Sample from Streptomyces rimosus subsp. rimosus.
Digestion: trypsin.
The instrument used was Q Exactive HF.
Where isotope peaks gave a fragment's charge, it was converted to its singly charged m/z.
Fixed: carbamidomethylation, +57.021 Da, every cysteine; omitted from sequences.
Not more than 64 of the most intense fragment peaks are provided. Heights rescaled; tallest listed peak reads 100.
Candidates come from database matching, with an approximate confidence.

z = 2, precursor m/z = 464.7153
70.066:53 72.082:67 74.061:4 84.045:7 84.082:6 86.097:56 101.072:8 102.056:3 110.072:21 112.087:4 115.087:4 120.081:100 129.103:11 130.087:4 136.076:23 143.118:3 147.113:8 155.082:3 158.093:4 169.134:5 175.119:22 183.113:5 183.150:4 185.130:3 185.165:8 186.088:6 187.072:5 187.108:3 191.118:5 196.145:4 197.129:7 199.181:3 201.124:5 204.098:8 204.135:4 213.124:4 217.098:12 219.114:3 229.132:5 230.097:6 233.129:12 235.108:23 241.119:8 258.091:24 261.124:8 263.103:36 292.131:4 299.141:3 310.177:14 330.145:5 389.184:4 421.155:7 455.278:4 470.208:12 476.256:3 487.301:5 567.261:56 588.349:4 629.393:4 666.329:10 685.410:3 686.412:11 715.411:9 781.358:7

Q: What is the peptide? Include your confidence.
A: FDVPCYK, 99%

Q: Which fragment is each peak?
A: 147.113 -> y1 +K; 310.177 -> y2 +Y; 470.208 -> y3 +C; 567.261 -> y4 +P; 666.329 -> y5 +V; 781.358 -> y6 +D; 263.103 -> b2 +FD; 129.103 -> y1-H2O; 130.087 -> y1-NH3; 235.108 -> a2; 169.134 -> internal-VP-CO; 197.129 -> internal-VP; 230.097 -> internal-PC-CO; 258.091 -> internal-PC; 421.155 -> internal-PCY; 70.066 -> P immonium; 72.082 -> V immonium; 84.082 -> K-NH3 immonium; 120.081 -> F immonium; 136.076 -> Y immonium

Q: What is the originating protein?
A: N,N'-diacetyllegionaminic acid synthase (legI, A0ABY3Z0E1), residues 126 to 132.